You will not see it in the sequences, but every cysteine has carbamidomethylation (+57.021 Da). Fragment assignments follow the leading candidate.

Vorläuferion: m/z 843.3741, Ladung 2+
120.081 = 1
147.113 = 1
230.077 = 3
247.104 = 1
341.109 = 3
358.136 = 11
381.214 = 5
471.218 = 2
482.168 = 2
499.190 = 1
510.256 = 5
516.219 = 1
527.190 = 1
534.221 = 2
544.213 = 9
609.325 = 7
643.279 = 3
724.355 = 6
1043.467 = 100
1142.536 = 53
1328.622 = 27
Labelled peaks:
120.08  imm. F
147.11  y1
230.08  b2
341.11  b3-NH3
358.14  b3
381.21  y3
510.26  y4
516.22  a4
527.19  b4-NH3
544.21  b4
609.33  y5
643.28  b5
724.36  y6
1043.47  y9
1142.54  y10
1328.62  y11
Best hit: DNQWVGFDDVESFK - high, 99%
Modifications: none
Formula: C76H104N18O26
Monoisotopic mass: 1684.7369 Da
Intensity explained: 97%
Bond coverage: 9 of 13
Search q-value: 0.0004
Observed mass: 1684.734 Da
Residues the ladder does not order: D1-N2, G6-D8, S12-F13

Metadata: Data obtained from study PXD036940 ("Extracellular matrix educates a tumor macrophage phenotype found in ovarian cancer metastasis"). Organism: Homo sapiens. The sample: clinical group: ovarian cancer metastasis; extract: ECM enrichment, urea solubilization, trypsin digest. Protease for the digest: trypsin. The instrument used was Q Exactive.